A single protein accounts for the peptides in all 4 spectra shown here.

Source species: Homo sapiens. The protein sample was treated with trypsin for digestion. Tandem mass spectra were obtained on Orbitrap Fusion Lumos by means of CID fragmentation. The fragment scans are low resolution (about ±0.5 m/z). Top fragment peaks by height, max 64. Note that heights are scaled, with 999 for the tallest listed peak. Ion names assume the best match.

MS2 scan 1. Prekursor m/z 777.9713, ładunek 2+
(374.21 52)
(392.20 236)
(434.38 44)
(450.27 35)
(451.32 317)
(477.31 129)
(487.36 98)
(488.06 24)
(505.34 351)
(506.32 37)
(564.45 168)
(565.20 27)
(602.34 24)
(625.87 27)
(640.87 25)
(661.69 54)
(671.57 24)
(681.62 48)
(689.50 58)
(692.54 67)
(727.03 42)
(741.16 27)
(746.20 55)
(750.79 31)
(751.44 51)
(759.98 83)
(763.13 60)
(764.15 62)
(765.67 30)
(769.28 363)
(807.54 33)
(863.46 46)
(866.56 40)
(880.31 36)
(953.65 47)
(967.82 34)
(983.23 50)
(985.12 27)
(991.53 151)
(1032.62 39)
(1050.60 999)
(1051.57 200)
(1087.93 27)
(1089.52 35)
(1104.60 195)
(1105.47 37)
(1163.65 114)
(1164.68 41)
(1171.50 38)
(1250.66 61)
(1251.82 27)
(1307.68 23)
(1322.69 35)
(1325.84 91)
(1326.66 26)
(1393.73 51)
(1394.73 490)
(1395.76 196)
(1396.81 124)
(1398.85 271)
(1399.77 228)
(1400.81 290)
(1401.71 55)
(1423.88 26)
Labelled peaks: 451.32 y1; 564.45 y2; 692.54 y3; 866.56 y5; 953.65 y6; 1050.60 y7; 1163.65 y8; 392.20 b1; 505.34 b2; 602.34 b3; 689.50 b4; 863.46 b6; 991.53 b7; 1104.60 b8; 1032.62 y7-H2O; 487.36 b2-H2O; 477.31 a2; 769.28 precursor-H2O++; 506.32 b2 iso1; 1051.57 y7 iso1; 1105.47 b8 iso1; 1164.68 y8 iso1
Shortlist:
#1 (tmtpro)-SLPSSSQLK(tmtpro) (confidence 0.99)

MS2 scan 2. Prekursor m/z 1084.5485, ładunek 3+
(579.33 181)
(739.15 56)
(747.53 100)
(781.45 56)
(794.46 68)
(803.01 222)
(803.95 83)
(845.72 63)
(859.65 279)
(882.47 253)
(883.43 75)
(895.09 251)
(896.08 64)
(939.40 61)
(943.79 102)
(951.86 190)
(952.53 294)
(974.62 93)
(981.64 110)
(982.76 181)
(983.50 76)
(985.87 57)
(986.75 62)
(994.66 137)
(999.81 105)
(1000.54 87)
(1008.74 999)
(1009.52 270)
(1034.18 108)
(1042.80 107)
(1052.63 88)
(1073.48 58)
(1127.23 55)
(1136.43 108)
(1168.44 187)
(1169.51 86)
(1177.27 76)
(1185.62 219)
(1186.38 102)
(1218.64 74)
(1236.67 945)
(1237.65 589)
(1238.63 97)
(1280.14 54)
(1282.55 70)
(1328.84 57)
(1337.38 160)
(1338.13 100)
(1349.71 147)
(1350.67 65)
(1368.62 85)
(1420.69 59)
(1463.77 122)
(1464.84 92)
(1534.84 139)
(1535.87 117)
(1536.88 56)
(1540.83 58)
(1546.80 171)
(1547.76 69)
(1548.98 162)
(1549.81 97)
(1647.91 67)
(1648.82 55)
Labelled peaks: 579.33 y2; 781.45 y4; 882.47 y5; 981.64 y6; 1052.63 y7; 1236.67 y9; 1349.71 y10; 1463.77 y11; 1534.84 y12; 1647.91 y13; 1042.80 y17++; 1368.62 y23++; 939.40 b6; 1168.44 b8; 1282.55 b9; 803.01 b12++; 859.65 b13++; 895.09 b14++; 951.86 b15++; 1008.74 b16++; 1136.43 b19++; 1185.62 b20++; 1337.38 b23++; 1218.64 y9-H2O; 883.43 y5 iso1; 1169.51 b8 iso1; 1237.65 y9 iso1; 1350.67 y10 iso1; 1464.84 y11 iso1; 1535.87 y12 iso1; 1648.82 y13 iso1
Shortlist:
#1 (tmtpro)-LVC(mmts)SGENDNHGQIANLPSAVTSDQK(tmtpro) (confidence 0.99)

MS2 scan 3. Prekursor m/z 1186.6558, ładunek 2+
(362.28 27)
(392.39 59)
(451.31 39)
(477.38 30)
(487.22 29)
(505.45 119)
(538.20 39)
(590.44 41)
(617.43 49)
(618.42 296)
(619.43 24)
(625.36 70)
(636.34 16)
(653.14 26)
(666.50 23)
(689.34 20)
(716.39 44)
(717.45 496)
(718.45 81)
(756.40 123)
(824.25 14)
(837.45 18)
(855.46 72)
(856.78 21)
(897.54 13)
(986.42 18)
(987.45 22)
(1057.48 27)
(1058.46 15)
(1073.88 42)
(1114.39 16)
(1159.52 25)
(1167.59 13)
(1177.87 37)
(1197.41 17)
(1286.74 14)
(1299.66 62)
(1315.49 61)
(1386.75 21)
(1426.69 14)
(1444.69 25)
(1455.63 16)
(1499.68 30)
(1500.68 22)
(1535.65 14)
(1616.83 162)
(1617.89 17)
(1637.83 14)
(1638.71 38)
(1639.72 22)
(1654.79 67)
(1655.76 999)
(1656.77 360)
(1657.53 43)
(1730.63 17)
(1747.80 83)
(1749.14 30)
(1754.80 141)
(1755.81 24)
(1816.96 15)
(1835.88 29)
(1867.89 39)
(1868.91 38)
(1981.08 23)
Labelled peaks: 451.31 y1; 538.20 y2; 625.36 y3; 756.40 y4; 855.46 y5; 986.42 y6; 1315.49 y9; 1444.69 y10; 1655.76 y12; 1754.80 y13; 1867.89 y14; 1981.08 y15; 392.39 b1; 505.45 b2; 618.42 b3; 717.45 b4; 1057.48 b7; 1299.66 b9; 1386.75 b10; 1616.83 b12; 1747.80 b13; 1426.69 y10-H2O; 1637.83 y12-H2O; 1638.71 y12-NH3; 487.22 b2-H2O; 1499.68 b11-H2O; 1816.96 b14-H2O; 477.38 a2; 590.44 a3; 1177.87 precursor-H2O++; 619.43 b3 iso1; 718.45 b4 iso1; 1058.46 b7 iso1; 1617.89 b12 iso1; 1639.72 y12-NH3 iso1; 1656.77 y12 iso1; 1755.81 y13 iso1; 1868.91 y14 iso1
Shortlist:
#1 (tmtpro)-SILVPNEELSMVMSSK(tmtpro) (confidence 0.99)

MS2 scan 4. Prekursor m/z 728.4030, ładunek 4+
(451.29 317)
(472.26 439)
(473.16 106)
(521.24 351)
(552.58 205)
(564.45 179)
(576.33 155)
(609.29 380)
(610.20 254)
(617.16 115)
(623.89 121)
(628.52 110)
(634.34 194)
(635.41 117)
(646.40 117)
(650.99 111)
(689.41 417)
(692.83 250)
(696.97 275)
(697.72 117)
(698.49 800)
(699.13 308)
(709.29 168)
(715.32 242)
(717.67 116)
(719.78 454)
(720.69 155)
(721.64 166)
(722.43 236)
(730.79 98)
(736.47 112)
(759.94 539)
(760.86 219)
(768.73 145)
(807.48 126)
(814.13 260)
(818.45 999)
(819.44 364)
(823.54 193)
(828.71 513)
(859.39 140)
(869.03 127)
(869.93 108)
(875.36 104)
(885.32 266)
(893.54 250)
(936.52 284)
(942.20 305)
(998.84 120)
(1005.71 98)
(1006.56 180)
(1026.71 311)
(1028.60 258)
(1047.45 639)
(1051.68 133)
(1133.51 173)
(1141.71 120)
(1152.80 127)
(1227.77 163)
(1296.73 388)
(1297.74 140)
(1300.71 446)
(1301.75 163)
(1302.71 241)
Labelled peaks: 472.26 y4; 609.29 y5; 722.43 y6; 859.39 y7; 623.89 y11++; 759.94 y15++; 828.71 y16++; 885.32 y17++; 942.20 y18++; 998.84 y19++; 1047.45 y20++; 698.49 y20+++; 576.33 b3; 689.41 b4; 818.45 b5; 1028.60 b7; 1141.71 b8; 696.97 b10++; 1026.71 b18++; 1227.77 a9; 628.52 y18+++ or b9++; 473.16 y4 iso1; 819.44 b5 iso1
Shortlist:
#1 (tmtpro)-VTAIEPIINHGGASASTQHLHPSLR (confidence 0.99)

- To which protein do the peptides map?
  Protein ELYS (AHCTF1, Q8WYP5).